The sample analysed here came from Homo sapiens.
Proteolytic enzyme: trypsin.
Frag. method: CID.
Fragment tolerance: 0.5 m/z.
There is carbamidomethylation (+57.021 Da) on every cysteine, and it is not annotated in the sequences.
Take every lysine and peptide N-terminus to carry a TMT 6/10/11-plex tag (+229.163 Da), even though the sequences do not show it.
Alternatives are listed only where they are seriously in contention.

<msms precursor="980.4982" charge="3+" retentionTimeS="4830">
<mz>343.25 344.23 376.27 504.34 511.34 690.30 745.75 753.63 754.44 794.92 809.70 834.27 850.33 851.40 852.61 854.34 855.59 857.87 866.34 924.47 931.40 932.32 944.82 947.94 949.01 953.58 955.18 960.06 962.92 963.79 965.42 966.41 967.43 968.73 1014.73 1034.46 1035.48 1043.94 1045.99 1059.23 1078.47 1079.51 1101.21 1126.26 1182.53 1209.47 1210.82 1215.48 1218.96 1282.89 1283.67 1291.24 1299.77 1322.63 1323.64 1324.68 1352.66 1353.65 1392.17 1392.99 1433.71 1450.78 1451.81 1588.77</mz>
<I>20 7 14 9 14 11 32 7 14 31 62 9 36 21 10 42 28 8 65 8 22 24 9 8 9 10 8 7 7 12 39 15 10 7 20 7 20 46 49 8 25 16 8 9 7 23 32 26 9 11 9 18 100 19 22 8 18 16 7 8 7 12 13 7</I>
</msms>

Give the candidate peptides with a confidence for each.
LPAPMDCPAGLHQLMLDCWQK
Confidence: 0.99

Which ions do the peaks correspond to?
{"376.27": "y1", "504.34": "y2", "690.30": "y3", "850.33": "y4", "965.42": "y5", "1078.47": "y6", "1209.47": "y7", "1322.63": "y8", "1450.78": "y9", "963.79": "y14^2", "1043.94": "y15^2", "1101.21": "y16^2", "1215.48": "y18^2", "834.27": "y19^3", "343.25": "b1", "511.34": "b3", "854.34": "b6", "1182.53": "b9", "1352.66": "b11", "745.75": "b12^2", "809.70": "b13^2", "931.40": "b15^2", "1045.99": "b17^2", "1218.96": "b19^2", "1282.89": "b20^2", "1433.71": "y9-17", "1034.46": "y15-18^2", "866.34": "b14^2 or y20^3", "851.40": "y4+i", "966.41": "y5+i", "1079.51": "y6+i", "1353.65": "b11+i", "1451.81": "y9+i"}